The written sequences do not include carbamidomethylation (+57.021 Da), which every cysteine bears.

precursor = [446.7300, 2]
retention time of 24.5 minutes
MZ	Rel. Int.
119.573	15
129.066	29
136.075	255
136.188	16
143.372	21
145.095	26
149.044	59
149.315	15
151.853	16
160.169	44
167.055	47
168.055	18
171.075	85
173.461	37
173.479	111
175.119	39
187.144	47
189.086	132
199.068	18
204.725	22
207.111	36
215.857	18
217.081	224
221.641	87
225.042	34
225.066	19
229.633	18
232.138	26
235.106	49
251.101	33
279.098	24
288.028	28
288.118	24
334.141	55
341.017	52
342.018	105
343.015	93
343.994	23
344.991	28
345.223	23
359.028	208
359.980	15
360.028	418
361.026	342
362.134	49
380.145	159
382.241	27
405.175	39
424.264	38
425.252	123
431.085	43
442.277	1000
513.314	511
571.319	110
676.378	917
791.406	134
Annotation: 175.119 y1+, 232.138 y2+, 345.223 y3+, 442.277 y4+, 221.641 y4++, 513.314 y5+, 676.378 y6+, 791.406 y7+, 217.081 b2+, 380.145 b3+, 424.264 y4-H2O+, 425.252 y4-NH3+, 199.068 b2-H2O+, 362.134 b3-H2O+, 189.086 a2+, 207.111 internal YA-CO, 235.106 internal YA, 251.101 internal DY-CO, 279.098 internal DY, 136.075 Imm-Y
Likeliest peptide: TDYAPLGR, 99%
PTMs: none; Formula: C39H61N11O13; Matched intensity: 63%; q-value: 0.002; Neutral mass: 891.445 Da; Peptide ends: one end was not made by the enzyme

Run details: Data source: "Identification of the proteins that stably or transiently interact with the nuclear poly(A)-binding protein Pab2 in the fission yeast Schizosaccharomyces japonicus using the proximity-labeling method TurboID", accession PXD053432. The sample comes from Schizosaccharomyces japonicus. Experimental condition: material: vegetative cells; genotype: parental strain (untagged); treatment: no bait (parental control); extract: streptavidin enrichment of biotinylated proteins. Protease used: trypsin. The mass spectrometer used was Orbitrap Fusion, with HCD as the fragmentation method.